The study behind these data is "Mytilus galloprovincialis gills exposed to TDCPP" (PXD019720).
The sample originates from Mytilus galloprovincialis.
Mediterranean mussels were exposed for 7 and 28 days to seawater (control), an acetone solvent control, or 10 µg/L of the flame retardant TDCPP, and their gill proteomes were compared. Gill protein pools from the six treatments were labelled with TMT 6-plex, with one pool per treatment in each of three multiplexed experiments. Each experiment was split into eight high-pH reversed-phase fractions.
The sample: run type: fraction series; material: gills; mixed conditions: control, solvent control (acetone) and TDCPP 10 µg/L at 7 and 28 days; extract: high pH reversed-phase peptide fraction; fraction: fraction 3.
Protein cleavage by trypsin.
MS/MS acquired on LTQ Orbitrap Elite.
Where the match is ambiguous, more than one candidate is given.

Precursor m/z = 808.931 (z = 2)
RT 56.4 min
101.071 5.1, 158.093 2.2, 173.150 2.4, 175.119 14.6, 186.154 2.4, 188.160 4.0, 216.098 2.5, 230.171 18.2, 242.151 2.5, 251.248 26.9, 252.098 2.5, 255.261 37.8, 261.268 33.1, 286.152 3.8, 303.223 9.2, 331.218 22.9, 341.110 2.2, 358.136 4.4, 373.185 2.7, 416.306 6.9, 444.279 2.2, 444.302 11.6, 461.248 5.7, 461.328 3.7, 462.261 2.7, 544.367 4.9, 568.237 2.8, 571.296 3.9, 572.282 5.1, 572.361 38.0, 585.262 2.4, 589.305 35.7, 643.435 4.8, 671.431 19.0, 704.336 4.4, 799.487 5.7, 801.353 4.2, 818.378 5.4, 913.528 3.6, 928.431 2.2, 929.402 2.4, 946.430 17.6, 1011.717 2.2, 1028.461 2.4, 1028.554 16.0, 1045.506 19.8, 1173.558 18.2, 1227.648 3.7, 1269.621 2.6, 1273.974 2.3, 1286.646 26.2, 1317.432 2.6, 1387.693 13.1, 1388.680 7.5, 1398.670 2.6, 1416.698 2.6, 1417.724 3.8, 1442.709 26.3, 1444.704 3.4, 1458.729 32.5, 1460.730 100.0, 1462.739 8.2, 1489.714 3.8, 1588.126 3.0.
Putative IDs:
- [TMT6plex]-TLQVQNDQASQR - very strong
Mods: a TMT 6/10/11-plex tag on the N-terminus
Monoisotopic mass: 1615.8481 Da
Bond coverage: 10 of 11
Measured neutral mass: 1615.847 Da
Order not shown by the fragments: S10-Q11
Peak assignments:
y(1): 175.119
y(4): 461.248
y(5): 589.305
y(6): 704.336
y(7): 818.378
y(8): 946.430
y(9): 1045.506
y(10): 1173.558
y(11): 1286.646
b(1): 331.218
b(2): 444.302
b(3): 572.361
b(4): 671.431
b(5): 799.487
b(6): 913.528
b(7): 1028.554
b(9): 1227.648
y(1)-17: 158.093
y(2)-17: 286.152
y(3)-17: 373.185
y(5)-18: 571.296
y(5)-17: 572.282
y(7)-17: 801.353
y(8)-18: 928.431
y(8)-17: 929.402
y(9)-17: 1028.461
y(11)-17: 1269.621
a(1): 303.223
a(2): 416.306
a(3): 544.367
a(4): 643.435
int. SQ: 216.098
int. LQ: 242.151
int. QND: 358.136
imm Q: 101.071
tag ion: 230.171